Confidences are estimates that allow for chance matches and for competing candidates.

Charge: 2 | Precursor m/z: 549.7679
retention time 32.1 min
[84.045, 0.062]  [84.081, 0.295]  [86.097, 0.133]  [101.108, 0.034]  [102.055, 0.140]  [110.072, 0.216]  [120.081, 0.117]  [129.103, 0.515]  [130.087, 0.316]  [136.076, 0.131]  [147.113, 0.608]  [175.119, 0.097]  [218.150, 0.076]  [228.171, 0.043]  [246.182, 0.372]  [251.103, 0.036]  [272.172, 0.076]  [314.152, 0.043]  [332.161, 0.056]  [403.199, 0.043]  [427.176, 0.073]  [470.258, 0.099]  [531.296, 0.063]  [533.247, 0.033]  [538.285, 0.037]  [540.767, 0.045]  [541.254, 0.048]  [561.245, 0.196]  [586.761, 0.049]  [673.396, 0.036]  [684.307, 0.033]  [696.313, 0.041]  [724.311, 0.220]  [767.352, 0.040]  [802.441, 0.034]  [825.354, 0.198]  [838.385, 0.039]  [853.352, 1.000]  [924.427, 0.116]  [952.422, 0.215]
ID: C(pam)RTEYEVK
P(correct): 0.70
Precursor neutral mass: 1097.521 Da
Peak identities: 84.045 [Imm-E-H2O], 84.081 [Imm-K-NH3], 101.108 [Imm-K], 102.055 [Imm-E], 129.103 [y1-H2O+], 130.087 [y1-NH3+], 136.076 [Imm-Y], 147.113 [y1+], 228.171 [y2-H2O+], 246.182 [y2+], 427.176 [b6++], 533.247 [a4+], 538.285 [y4+], 540.767 [precursor-H2O++], 541.254 [precursor-NH3++], 561.245 [b4+], 696.313 [a5+], 724.311 [b5+], 825.354 [a6+], 853.352 [b6+], 924.427 [a7+], 952.422 [b7+]

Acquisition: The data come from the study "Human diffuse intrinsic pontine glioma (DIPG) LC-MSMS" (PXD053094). The analysed material came from Homo sapiens. Conditions of this sample: material: anti-Flag immunoprecipitate from whole-cell lysate; extract: Flag affinity pull-down, SDS-PAGE gel bands. Proteins were subjected to digestion with trypsin. Instrument = Q Exactive HF; fragmentation = HCD.